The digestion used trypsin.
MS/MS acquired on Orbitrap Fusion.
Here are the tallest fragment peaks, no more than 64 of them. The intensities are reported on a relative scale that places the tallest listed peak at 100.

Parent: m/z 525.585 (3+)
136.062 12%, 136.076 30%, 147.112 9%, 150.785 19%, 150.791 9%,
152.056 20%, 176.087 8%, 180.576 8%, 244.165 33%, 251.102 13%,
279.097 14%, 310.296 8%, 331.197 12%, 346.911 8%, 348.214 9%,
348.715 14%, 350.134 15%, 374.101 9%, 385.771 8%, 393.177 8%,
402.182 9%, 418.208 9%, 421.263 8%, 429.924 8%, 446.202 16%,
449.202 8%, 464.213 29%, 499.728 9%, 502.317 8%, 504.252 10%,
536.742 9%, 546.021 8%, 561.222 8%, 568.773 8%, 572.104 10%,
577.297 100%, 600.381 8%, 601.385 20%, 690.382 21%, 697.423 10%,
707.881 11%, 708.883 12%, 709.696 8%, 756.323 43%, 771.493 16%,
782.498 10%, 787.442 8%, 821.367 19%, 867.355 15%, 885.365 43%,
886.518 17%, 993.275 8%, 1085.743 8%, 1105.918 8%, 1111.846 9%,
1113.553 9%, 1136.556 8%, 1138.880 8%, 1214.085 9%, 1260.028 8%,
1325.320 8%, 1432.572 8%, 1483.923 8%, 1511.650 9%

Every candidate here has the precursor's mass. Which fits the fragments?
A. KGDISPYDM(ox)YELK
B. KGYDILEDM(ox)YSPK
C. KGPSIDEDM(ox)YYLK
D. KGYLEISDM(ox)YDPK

Choice B (KGYDILEDM(ox)YSPK). In terms of matched b and y ions, the counts are 1 for A, 9 for B, 1 for C and 2 for D.

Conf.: 99%
Labelled peaks: 577.297 -> b5, 885.365 -> y7, 756.323 -> y6, 244.165 -> y2, 136.076 -> imm Y, 464.213 -> b4, 690.382 -> b6, 821.367 -> y7-64, 446.202 -> b4-18, 867.355 -> y7-18, 279.097 -> int YD, 251.102 -> int YS, 331.197 -> y3, 504.252 -> prec-64(3+), 147.112 -> y1, 499.728 -> y8(2+), 449.202 -> int GYDI